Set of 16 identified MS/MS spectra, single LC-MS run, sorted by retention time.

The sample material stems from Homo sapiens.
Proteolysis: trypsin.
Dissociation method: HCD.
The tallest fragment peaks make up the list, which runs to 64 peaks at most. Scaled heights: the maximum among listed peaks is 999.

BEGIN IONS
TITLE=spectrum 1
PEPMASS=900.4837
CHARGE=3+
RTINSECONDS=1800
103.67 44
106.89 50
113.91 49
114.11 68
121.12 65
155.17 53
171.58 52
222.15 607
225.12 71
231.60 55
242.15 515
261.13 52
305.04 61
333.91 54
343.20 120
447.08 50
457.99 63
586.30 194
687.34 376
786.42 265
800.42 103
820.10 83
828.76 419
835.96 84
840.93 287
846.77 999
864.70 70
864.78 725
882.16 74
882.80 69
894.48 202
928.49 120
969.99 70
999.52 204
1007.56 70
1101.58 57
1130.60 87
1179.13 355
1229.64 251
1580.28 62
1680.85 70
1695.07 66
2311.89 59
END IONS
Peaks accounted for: 225.12 [b2-NH3]; 242.15 [b2]; 343.20 [b3]; 586.30 [y6]; 687.34 [y7]; 786.42 [y22+++]; 800.42 [y8]; 820.10 [y23+++]; 840.93 [y16++]; 894.48 [prec-H2O+++]; 928.49 [y9]; 999.52 [y10]; 1130.60 [y21++]; 1179.13 [y22++]; 1229.64 [y23++]; 1680.85 [y16]
Proposed sequence: IQTPPPKKEPPKEETAQLTGPEAGR (high)
Elemental formula: C118H195N33O39 | Intensity explained: 44% | Protein: Protein PRRC2A (PRRC2A, P48634) | Observed mass: 2698.429 Da

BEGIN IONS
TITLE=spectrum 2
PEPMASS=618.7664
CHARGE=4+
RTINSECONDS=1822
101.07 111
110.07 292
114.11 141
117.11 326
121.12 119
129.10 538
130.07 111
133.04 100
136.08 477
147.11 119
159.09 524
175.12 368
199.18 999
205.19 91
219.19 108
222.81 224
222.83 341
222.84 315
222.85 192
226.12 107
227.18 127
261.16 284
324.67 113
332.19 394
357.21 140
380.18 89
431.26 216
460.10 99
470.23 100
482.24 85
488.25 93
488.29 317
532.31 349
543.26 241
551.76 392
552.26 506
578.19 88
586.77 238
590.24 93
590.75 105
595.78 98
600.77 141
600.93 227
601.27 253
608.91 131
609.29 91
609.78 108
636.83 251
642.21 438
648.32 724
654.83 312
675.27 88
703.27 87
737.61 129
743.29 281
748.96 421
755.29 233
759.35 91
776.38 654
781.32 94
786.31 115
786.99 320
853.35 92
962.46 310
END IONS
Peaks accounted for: 101.07 [Q immonium]; 110.07 [H immonium]; 133.04 [C(cam) immonium]; 159.09 [W immonium]; 175.12 [y1]; 199.18 [a2]; 227.18 [b2]; 324.67 [y5++]; 380.18 [y6-NH3++]; 488.29 [y4]; 590.24 [b9++]; 590.75 [b9++ isotope]; 648.32 [y5]; 748.96 [y17+++]; 755.29 [b12++]; 759.35 [y6-NH3]; 776.38 [y6]; 962.46 [y7]
Proposed sequence: LLC[Carbamidomethyl]ENHHC[Carbamidomethyl]DSNEWQC[Carbamidomethyl]ANKR at M+1 (high)
Elemental formula: C99H151N35O34S3 | Intensity explained: 37% | Protein: Low-density lipoprotein receptor-related protein 2 (LRP2, P98164) | Observed mass: 2471.036 Da (M+1 peak)

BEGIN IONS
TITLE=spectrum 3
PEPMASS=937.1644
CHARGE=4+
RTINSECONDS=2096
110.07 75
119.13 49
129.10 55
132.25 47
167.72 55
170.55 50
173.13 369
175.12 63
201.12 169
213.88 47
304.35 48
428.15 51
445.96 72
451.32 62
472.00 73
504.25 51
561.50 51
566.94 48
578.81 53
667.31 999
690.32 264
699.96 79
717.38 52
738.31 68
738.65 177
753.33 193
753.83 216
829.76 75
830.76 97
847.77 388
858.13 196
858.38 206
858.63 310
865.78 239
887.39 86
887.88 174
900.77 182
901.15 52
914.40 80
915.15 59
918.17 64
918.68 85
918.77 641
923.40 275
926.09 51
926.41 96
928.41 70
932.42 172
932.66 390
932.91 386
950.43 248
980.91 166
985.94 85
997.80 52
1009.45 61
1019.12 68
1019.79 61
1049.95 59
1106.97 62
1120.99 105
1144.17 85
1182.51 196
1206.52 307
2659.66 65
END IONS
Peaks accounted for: 110.07 [H immonium]; 173.13 [a2]; 175.12 [y1]; 201.12 [b2]; 504.25 [y5]; 667.31 [y12++]; 690.32 [y7]; 699.96 [y20+++]; 753.33 [y14++]; 753.83 [y14++ isotope]; 858.13 [y33++++]; 858.38 [y33++++ isotope]; 858.63 [y33++++ 2nd isotope]; 887.88 [y17++]; 914.40 [y18-H2O++]; 915.15 [y35++++]; 923.40 [y18++]; 932.42 [prec-H2O++++]; 932.66 [prec-NH3++++]; 932.91 [prec-NH3++++ isotope]; 950.43 [b18++]; 980.91 [y19++]; 985.94 [b19++]; 1019.12 [b29+++]; 1206.52 [b24++]
Proposed sequence: SLDGAEFSRPASVSENHDAGPDGDKRDEDGESGGQR at M+1 (high)
Elemental formula: C149H230N50O64 | Intensity explained: 59% | Protein: Band 4.1-like protein 1 (EPB41L1, Q9H4G0) | Observed mass: 3744.628 Da (M+1 peak)

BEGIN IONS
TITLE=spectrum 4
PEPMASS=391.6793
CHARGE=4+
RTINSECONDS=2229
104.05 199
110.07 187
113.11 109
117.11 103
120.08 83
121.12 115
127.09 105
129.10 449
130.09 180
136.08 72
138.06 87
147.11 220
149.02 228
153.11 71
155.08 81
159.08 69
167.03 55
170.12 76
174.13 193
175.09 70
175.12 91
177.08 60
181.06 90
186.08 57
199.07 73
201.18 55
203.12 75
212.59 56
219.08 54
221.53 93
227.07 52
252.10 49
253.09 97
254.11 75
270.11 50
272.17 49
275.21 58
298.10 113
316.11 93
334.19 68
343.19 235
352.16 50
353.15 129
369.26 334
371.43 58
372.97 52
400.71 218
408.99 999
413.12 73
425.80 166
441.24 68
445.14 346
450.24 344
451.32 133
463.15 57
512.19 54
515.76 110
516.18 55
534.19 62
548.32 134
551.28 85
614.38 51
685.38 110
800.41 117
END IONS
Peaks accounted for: 104.05 [M immonium]; 110.07 [H immonium]; 129.10 [y1-H2O]; 130.09 [y1-NH3]; 147.11 [y1]; 227.07 [b2-H2O]; 275.21 [y2]; 298.10 [b3-H2O]; 316.11 [b3]; 343.19 [y5++]; 352.16 [internal-VDH]; 400.71 [y6++]; 413.12 [internal-DHC[Carbamidomethyl]]; 441.24 [y7-H2O++]; 445.14 [b4-H2O]; 450.24 [y7++]; 463.15 [b4]; 512.19 [internal-VDHC[Carbamidomethyl]]; 515.76 [y8++]; 516.18 [b5-H2O]; 534.19 [b5]; 548.32 [y4]; 551.28 [y9++]; 685.38 [y5]; 800.41 [y6]
Proposed sequence: EDAM[Oxidation]AMVDHC[Carbamidomethyl]LKK (very high)
Elemental formula: C63H106N18O22S3 | Intensity explained: 45% | Protein: Matrin-3 (MATR3, P43243) | Observed mass: 1562.688 Da

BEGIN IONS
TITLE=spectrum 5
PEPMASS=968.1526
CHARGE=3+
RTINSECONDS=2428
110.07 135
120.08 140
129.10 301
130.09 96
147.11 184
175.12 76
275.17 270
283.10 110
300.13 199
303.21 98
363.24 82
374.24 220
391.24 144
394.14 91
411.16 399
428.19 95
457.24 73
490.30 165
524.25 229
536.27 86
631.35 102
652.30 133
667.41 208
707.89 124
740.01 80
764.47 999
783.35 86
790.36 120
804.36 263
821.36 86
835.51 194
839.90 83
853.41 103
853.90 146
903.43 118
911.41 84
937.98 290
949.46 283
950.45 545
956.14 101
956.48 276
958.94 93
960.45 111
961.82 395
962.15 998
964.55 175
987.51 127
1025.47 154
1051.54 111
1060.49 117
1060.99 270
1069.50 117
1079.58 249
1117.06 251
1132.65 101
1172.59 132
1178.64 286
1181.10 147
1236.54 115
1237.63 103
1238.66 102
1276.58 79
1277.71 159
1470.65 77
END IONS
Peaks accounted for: 110.07 [H immonium]; 129.10 [y1-H2O]; 130.09 [y1-NH3]; 147.11 [y1]; 275.17 [y3]; 283.10 [b3-NH3]; 300.13 [b3]; 374.24 [y4]; 391.24 [internal-PPPV]; 411.16 [b4-NH3]; 428.19 [b4]; 490.30 [internal-PPPVV]; 524.25 [b5-NH3]; 652.30 [b6-NH3]; 667.41 [y7]; 707.89 [y14++]; 764.47 [y8]; 783.35 [b7-NH3]; 804.36 [b14-NH3++]; 835.51 [y9]; 853.41 [b15-H2O++]; 853.90 [b15-NH3++]; 903.43 [b16-NH3++]; 911.41 [b8-NH3]; 937.98 [y18++]; 960.45 [b17-H2O++]; 961.82 [prec-H2O+++]; 962.15 [prec-NH3+++]; 964.55 [y10]; 987.51 [y19++]; 1025.47 [b18-NH3++]; 1051.54 [y20++]; 1060.49 [b19-H2O++]; 1060.99 [b19-NH3++]; 1069.50 [b19++]; 1079.58 [y11]; 1117.06 [y21++]; 1172.59 [y22-NH3++]; 1178.64 [y12]; 1181.10 [y22++]; 1237.63 [y23++]; 1276.58 [b11-NH3]; 1277.71 [y13]; 1470.65 [b13-NH3]
Proposed sequence: QGNQLQMQVHEGHHVVDEAPPPVVGAK at M+1 (high)
Elemental formula: C125H197N39O39S | Intensity explained: 77% | Protein: Next to BRCA1 gene 1 protein (NBR1, Q14596) | Observed mass: 2901.436 Da (M+1 peak)

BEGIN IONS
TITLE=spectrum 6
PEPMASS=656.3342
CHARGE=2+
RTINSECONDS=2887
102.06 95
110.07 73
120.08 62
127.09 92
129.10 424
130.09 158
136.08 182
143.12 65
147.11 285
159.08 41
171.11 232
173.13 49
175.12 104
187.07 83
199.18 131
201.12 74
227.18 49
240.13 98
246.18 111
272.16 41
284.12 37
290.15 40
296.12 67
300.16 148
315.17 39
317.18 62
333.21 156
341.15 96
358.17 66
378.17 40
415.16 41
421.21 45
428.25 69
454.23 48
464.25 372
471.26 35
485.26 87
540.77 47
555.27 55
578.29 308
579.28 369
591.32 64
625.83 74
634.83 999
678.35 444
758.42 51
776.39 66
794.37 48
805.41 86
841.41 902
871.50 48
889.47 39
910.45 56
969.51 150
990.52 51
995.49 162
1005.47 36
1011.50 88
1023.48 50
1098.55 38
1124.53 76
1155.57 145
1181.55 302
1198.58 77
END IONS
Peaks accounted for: 102.06 [E immonium]; 129.10 [a1]; 130.09 [y1-NH3]; 136.08 [Y immonium]; 147.11 [y1]; 159.08 [internal-GE-CO]; 187.07 [internal-GE]; 246.18 [y2]; 315.17 [a3]; 333.21 [y3]; 378.17 [internal-YVD]; 421.21 [y7++]; 454.23 [b4-NH3]; 464.25 [y4]; 471.26 [b4]; 485.26 [y8++]; 540.77 [y9-H2O++]; 578.29 [y10++]; 579.28 [y5]; 678.35 [y6]; 841.41 [y7]; 969.51 [y8]; 1098.55 [y9]; 1155.57 [y10]
Proposed sequence: [Carbamyl]-IGEKYVDMSVK (very high)
Elemental formula: C57H94N14O19S | Intensity explained: 53% | Protein: ATP synthase peripheral stalk subunit OSCP, mitochondrial (ATP5PO, P48047) | Observed mass: 1310.654 Da

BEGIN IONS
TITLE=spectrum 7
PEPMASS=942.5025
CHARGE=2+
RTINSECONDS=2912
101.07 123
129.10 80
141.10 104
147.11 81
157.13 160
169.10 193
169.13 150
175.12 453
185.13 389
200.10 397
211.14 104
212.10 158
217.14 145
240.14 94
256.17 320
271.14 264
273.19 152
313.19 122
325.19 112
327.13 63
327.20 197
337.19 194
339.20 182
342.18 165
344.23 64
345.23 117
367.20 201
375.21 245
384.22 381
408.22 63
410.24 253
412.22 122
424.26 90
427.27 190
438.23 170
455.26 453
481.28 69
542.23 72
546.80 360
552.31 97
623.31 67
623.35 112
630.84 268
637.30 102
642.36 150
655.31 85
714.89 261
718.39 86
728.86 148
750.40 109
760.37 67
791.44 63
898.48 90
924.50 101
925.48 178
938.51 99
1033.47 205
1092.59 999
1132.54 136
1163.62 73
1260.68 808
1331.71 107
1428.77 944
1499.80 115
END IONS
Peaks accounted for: 101.07 [Q immonium]; 129.10 [y1-H2O]; 141.10 [internal-AP-CO]; 147.11 [y1]; 157.13 [a2]; 169.10 [internal-AP]; 185.13 [b2]; 200.10 [internal-AQ]; 211.14 [internal-PL]; 240.14 [internal-APA]; 256.17 [b3]; 271.14 [internal-AQA]; 313.19 [internal-LAQ]; 337.19 [internal-APAP]; 367.20 [b4-NH3]; 375.21 [y3]; 384.22 [b4]; 427.27 [a5]; 438.23 [b5-NH3]; 455.26 [b5]; 546.80 [y11++]; 552.31 [b6]; 623.35 [b7]; 630.84 [y13++]; 642.36 [y6]; 714.89 [y15++]; 750.40 [y16++]; 791.44 [b9]; 938.51 [y9]; 1092.59 [y11]; 1163.62 [y12]; 1260.68 [y13]; 1331.71 [y14]; 1428.77 [y15]; 1499.80 [y16]
Proposed sequence: ALAQAPAPAPGPAQGPLPMK at M+1 (high)
Elemental formula: C85H139N23O23S | Intensity explained: 69% | Protein: Specifically androgen-regulated gene protein (SARG, Q9BW04) | Observed mass: 1882.990 Da (M+1 peak)

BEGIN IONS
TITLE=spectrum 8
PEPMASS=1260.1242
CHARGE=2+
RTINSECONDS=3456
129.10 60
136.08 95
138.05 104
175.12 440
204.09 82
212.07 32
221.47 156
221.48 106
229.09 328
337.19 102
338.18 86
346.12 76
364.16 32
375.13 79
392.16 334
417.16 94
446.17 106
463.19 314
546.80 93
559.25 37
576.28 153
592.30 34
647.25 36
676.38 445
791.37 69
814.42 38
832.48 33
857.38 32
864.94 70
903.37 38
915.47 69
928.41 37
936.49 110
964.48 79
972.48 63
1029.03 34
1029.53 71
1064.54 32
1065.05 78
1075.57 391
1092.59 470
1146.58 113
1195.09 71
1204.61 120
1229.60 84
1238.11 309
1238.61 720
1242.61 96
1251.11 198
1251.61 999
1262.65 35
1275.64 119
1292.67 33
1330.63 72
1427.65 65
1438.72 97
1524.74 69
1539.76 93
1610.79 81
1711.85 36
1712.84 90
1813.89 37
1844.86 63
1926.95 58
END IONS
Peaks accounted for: 136.08 [Y immonium]; 175.12 [y1]; 212.07 [b2-NH3]; 229.09 [b2]; 338.18 [y2]; 364.16 [a3]; 375.13 [b3-NH3]; 392.16 [b3]; 446.17 [b4-NH3]; 463.19 [b4]; 559.25 [b5-NH3]; 576.28 [b5]; 676.38 [y5]; 791.37 [b7]; 814.42 [y13++]; 832.48 [y6]; 864.94 [y14++]; 915.47 [y15++]; 972.48 [y16++]; 1029.03 [y17++]; 1029.53 [y17++ isotope]; 1064.54 [y18++]; 1065.05 [y18++ isotope]; 1075.57 [y8-NH3]; 1092.59 [y8]; 1204.61 [y9-NH3]; 1251.11 [prec-H2O++]; 1251.61 [prec-NH3++]; 1275.64 [y10-NH3]; 1292.67 [y10]; 1427.65 [b13]; 1438.72 [y11-NH3]; 1539.76 [y12-NH3]; 1610.79 [y13-NH3]; 1711.85 [y14-NH3]; 1926.95 [y16-NH3]
Proposed sequence: NNYALNTTATYAEPYRPIQYR (very high)
Elemental formula: C113H167N31O35 | Intensity explained: 66% | Protein: Plakophilin-4 (PKP4, Q99569) | Observed mass: 2518.234 Da

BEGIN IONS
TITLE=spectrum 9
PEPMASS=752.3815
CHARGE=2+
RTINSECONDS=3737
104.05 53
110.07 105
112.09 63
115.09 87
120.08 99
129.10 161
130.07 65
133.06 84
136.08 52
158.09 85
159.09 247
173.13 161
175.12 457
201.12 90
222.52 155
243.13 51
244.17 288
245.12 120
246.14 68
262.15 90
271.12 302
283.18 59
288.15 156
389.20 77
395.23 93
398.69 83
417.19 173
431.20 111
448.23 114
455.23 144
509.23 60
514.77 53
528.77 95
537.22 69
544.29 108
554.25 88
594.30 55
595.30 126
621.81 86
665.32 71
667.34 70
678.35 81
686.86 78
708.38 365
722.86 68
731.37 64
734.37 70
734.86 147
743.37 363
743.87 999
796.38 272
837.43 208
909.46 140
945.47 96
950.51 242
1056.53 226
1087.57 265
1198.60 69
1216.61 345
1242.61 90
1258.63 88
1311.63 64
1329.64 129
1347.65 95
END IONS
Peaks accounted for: 104.05 [M immonium]; 110.07 [H immonium]; 112.09 [R-NH3 immonium]; 120.08 [F immonium]; 158.09 [y1-NH3]; 159.09 [W immonium]; 175.12 [y1]; 243.13 [internal-LE]; 245.12 [y2-NH3]; 262.15 [y2]; 271.12 [b2-NH3]; 288.15 [b2]; 389.20 [a3]; 398.69 [b6++]; 417.19 [b3]; 431.20 [y3-NH3]; 448.23 [y3]; 455.23 [b7++]; 509.23 [internal-EHLE]; 528.77 [b8++]; 537.22 [b4-NH3]; 544.29 [y8++]; 554.25 [b4]; 595.30 [y4]; 621.81 [b9++]; 665.32 [b10++]; 667.34 [b5]; 678.35 [y10-NH3++]; 686.86 [y10++]; 708.38 [y5]; 743.37 [prec-H2O++]; 743.87 [prec-NH3++]; 796.38 [b6]; 837.43 [y6]; 909.46 [b7]; 950.51 [y7]; 1056.53 [b8]; 1087.57 [y8]; 1198.60 [y9-H2O]; 1216.61 [y9]; 1242.61 [b9]; 1311.63 [b10-H2O]; 1329.64 [b10]
Proposed sequence: MREHLELFWSR (high)
Elemental formula: C68H102N20O17S | Intensity explained: 78% | Observed mass: 1502.748 Da

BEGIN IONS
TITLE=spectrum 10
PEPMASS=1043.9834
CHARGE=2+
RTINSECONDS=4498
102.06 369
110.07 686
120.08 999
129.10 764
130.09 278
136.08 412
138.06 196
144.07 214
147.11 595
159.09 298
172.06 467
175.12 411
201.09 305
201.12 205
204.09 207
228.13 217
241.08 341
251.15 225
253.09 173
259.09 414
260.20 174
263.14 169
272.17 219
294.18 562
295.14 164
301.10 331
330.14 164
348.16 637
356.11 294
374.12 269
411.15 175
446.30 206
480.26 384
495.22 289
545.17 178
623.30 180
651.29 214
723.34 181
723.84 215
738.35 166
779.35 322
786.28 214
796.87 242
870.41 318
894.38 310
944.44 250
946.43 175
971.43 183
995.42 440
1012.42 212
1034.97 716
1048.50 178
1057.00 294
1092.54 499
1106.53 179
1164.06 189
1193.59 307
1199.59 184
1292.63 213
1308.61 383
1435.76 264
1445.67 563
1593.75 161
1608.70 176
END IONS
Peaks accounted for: 102.06 [a1]; 110.07 [H immonium]; 120.08 [F immonium]; 129.10 [y1-H2O]; 130.09 [y1-NH3]; 147.11 [y1]; 159.09 [W immonium]; 201.09 [b2]; 241.08 [internal-EE-H2O]; 253.09 [internal-HD]; 259.09 [internal-EE]; 294.18 [y2]; 295.14 [internal-FF]; 330.14 [b3-H2O]; 348.16 [b3]; 480.26 [y3]; 495.22 [b4]; 723.34 [y11++]; 723.84 [y11++ isotope]; 738.35 [y5]; 779.35 [b6]; 796.87 [y12++]; 870.41 [y13++]; 894.38 [b7]; 995.42 [b8]; 1034.97 [prec-H2O++]; 1092.54 [y8]; 1193.59 [y9]; 1308.61 [y10]; 1445.67 [y11]
Proposed sequence: EAFFFHDTPKEEEWFK (very high)
Elemental formula: C101H131N21O28 | Intensity explained: 61% | Protein: Type II inositol 1,4,5-trisphosphate 5-phosphatase (INPP5B, P32019) | Observed mass: 2085.952 Da

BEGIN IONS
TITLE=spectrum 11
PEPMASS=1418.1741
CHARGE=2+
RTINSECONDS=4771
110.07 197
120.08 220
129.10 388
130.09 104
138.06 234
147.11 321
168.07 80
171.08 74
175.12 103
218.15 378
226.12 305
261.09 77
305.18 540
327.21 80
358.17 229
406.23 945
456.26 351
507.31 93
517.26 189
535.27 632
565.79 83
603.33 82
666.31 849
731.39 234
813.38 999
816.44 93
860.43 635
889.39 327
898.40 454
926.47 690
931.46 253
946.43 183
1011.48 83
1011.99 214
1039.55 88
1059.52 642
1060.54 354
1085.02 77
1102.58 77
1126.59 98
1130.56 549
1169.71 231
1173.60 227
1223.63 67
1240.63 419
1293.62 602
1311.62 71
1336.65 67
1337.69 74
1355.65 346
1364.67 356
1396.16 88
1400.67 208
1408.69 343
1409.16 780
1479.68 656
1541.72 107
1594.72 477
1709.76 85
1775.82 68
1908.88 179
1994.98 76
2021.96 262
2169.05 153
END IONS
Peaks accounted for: 120.08 [F immonium]; 129.10 [y1-H2O]; 130.09 [y1-NH3]; 147.11 [y1]; 218.15 [y2]; 261.09 [internal-ME]; 305.18 [y3]; 327.21 [b3]; 406.23 [y4]; 456.26 [b4]; 517.26 [y5-H2O]; 535.27 [y5]; 603.33 [b5]; 666.31 [y6]; 731.39 [b6]; 813.38 [y7]; 860.43 [b7]; 889.39 [b16-H2O++]; 898.40 [b16++]; 926.47 [y8]; 931.46 [b8]; 946.43 [b17-NH3++]; 1011.48 [b18++]; 1011.99 [b18++ isotope]; 1039.55 [y9]; 1059.52 [b9]; 1085.02 [b19++]; 1126.59 [y10]; 1130.56 [b10]; 1240.63 [y11]; 1293.62 [b11]; 1355.65 [y12]; 1364.67 [b12]; 1409.16 [prec-NH3++]; 1479.68 [b13]; 1541.72 [y14]; 1594.72 [b14]; 1775.82 [y16]; 1908.88 [b17]; 2021.96 [b18]; 2169.05 [b19]
Proposed sequence: RAVEFQEAQAYADDNSLLFMETSAK at M+1 (high)
Elemental formula: C123H188N32O43S | Intensity explained: 81% | Protein: Ras-related protein Rab-5C (RAB5C, P51148) | Observed mass: 2834.334 Da (M+1 peak)

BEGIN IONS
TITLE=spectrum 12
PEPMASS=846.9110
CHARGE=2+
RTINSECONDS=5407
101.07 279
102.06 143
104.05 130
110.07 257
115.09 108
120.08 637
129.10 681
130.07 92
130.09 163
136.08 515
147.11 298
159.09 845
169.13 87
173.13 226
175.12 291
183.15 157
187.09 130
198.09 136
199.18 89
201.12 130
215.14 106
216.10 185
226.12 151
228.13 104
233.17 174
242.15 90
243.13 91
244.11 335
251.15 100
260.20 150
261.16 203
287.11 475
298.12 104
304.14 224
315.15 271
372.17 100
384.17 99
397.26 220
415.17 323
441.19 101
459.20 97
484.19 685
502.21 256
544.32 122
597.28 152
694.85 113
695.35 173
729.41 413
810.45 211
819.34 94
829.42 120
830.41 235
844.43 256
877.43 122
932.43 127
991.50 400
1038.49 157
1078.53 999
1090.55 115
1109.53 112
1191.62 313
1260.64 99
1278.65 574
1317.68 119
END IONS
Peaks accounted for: 101.07 [Q immonium]; 110.07 [H immonium]; 120.08 [F immonium]; 129.10 [y1-H2O]; 130.09 [y1-NH3]; 147.11 [y1]; 159.09 [W immonium]; 173.13 [internal-SL-CO]; 198.09 [internal-QS-H2O]; 201.12 [internal-SL]; 216.10 [internal-QS]; 251.15 [internal-HL]; 260.20 [y2]; 287.11 [b2]; 315.15 [internal-WQ]; 397.26 [y3]; 415.17 [b3]; 484.19 [b4-H2O]; 502.21 [b4]; 544.32 [y4]; 597.28 [b5-H2O]; 694.85 [y13-H2O++]; 695.35 [y13-NH3++]; 729.41 [y7]; 844.43 [y8]; 991.50 [y9]; 1078.53 [y10]; 1191.62 [y11]; 1260.64 [y12-H2O]; 1278.65 [y12]
Proposed sequence: [Carbamyl]-GWQSLSFDGGAFHLK (very high)
Elemental formula: C78H109N21O22 | Intensity explained: 66% | Protein: Hydroxyproline dehydrogenase (PRODH2, Q9UF12) | Observed mass: 1691.807 Da

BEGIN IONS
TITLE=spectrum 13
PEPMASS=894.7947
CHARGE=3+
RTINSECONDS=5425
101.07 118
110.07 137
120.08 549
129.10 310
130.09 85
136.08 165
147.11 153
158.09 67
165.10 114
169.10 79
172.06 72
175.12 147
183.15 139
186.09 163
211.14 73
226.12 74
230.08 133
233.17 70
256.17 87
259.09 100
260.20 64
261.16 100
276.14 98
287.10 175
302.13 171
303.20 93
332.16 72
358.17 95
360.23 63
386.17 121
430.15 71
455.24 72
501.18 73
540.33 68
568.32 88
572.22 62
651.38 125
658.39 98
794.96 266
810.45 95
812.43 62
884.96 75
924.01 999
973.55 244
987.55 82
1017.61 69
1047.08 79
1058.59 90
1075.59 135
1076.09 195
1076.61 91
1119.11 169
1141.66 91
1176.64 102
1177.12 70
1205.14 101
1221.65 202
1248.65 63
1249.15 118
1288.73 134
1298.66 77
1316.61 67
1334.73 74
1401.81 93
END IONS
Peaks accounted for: 120.08 [F immonium]; 158.09 [a2]; 175.12 [y1]; 186.09 [b2]; 812.43 [y8]; 924.01 [y17++]; 973.55 [y18++]; 1047.08 [y19++]; 1075.59 [y20++]; 1076.09 [y20++ isotope]; 1119.11 [y21++]; 1205.14 [y23++]; 1248.65 [y24++]; 1249.15 [y24++ isotope]
Proposed sequence: NASGDSGFVPNNILDIVRPPESGLGR at M+1 (high)
Elemental formula: C115H185N35O39 | Intensity explained: 37% | Protein: Epidermal growth factor receptor kinase substrate 8 (EPS8, Q12929) | Observed mass: 2681.362 Da (M+1 peak)
Further peaks fit a co-eluting peptide: FLGHLYAAEALISLDR [z=2] - 261.16 [b2]; 455.24 [b4]; 568.32 [b5]; 987.55 [y9]; 1058.59 [y10]; 1221.65 [y11]; 1334.73 [y12]

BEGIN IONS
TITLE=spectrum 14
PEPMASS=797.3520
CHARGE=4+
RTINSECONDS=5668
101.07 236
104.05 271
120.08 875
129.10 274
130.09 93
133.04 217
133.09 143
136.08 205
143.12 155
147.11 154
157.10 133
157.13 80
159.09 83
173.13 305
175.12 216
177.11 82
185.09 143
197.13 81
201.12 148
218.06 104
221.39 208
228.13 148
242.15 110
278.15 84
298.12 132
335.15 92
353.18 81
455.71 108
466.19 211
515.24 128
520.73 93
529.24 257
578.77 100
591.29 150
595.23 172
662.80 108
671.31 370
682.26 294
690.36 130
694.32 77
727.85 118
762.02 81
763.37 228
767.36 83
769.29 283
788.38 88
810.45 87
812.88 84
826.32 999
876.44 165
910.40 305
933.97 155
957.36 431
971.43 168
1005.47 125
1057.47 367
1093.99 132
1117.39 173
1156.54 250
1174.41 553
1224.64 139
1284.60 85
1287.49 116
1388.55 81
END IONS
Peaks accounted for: 101.07 [Q immonium]; 104.05 [M immonium]; 120.08 [F immonium]; 133.04 [C(cam) immonium]; 175.12 [y1]; 218.06 [internal-GC[Carbamidomethyl]]; 228.13 [internal-LN]; 242.15 [internal-GLA]; 335.15 [y2]; 455.71 [b8++]; 466.19 [y3]; 520.73 [b9-NH3++]; 529.24 [b9++]; 578.77 [b10++]; 595.23 [y4]; 662.80 [b12-NH3++]; 671.31 [b12++]; 682.26 [y5]; 727.85 [b13++]; 763.37 [b14++]; 769.29 [y6]; 826.32 [y7]; 910.40 [b8]; 957.36 [y8]; 1057.47 [b9]; 1117.39 [y9]; 1156.54 [b10]; 1174.41 [y10]; 1284.60 [b11]; 1287.49 [y11]; 1388.55 [y12]
Proposed sequence: NDLNHSTQFVQGLALC[Carbamidomethyl]TLGC[Carbamidomethyl]MGSSEMC[Carbamidomethyl]R (very high)
Elemental formula: C128H208N40O45S5 | Intensity explained: 65% | Protein: AP-1 complex subunit gamma-1 (AP1G1, O43747) | Observed mass: 3185.379 Da

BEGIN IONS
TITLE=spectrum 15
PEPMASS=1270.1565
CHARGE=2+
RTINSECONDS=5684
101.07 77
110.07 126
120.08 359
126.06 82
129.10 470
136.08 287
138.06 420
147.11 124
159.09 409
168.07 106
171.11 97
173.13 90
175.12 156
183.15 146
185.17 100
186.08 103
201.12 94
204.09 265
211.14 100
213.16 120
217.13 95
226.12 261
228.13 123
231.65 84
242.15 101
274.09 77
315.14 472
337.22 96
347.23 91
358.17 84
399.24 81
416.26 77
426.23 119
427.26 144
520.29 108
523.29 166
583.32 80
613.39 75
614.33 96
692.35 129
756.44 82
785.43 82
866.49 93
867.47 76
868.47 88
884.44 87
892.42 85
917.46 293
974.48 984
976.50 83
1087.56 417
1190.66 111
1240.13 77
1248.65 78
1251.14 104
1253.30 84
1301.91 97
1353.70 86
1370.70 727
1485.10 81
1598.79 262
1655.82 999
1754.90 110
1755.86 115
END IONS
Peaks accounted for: 101.07 [Q immonium]; 129.10 [y1-H2O]; 147.11 [y1]; 159.09 [W immonium]; 171.11 [internal-LG]; 173.13 [internal-SI-CO]; 185.17 [a2]; 201.12 [internal-SI]; 213.16 [b2]; 226.12 [internal-PQ]; 315.14 [internal-WQ]; 347.23 [y3]; 399.24 [b3]; 614.33 [b5]; 692.35 [y6]; 785.43 [b6]; 866.49 [b7-H2O]; 867.47 [b7-NH3]; 917.46 [y8]; 974.48 [y9]; 1087.56 [y10]; 1248.65 [b11-H2O]; 1370.70 [y12]; 1598.79 [y14]; 1655.82 [y15]
Proposed sequence: LVWQSK[Carbamyl]VGPMPWLGPQTDESIK (very high)
Elemental formula: C116H179N29O33S | Intensity explained: 58% | Protein: Ferrochelatase, mitochondrial (FECH, P22830) | Observed mass: 2538.298 Da

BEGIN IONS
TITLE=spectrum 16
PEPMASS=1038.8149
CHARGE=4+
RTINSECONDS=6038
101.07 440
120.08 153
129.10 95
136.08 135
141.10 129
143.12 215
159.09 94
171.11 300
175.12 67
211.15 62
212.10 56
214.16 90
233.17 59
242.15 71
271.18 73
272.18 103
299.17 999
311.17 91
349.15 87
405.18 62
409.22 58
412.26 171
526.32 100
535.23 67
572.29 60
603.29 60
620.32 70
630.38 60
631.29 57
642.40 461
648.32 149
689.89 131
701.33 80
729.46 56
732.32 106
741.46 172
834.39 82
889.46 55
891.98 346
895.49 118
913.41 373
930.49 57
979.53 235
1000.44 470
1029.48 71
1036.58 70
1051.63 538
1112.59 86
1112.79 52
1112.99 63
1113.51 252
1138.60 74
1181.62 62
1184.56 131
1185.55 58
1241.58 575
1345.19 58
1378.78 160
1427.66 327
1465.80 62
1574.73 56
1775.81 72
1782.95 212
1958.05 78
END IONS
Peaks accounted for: 101.07 [Q immonium]; 136.08 [Y immonium]; 143.12 [a2]; 171.11 [b2]; 175.12 [y1]; 211.15 [internal-LP]; 212.10 [internal-PN]; 214.16 [internal-LQ-CO]; 242.15 [internal-LQ]; 271.18 [a3]; 299.17 [b3]; 311.17 [internal-PNV]; 405.18 [internal-PGYS]; 412.26 [b4]; 526.32 [y10++]; 642.40 [y6]; 689.89 [y13++]; 741.46 [y7]; 891.98 [y17++]; 1051.63 [y10]; 1378.78 [y13]; 1465.80 [y14]; 1782.95 [y17]
Proposed sequence: GLQLPAPLLDSMVEVHNKVDLVPGYSPTEPNVVPVSALR at M+1 (high)
Elemental formula: C187H304N48O56S | Intensity explained: 50% | Protein: Putative GTP-binding protein 6 (GTPBP6, O43824) | Observed mass: 4151.230 Da (M+1 peak)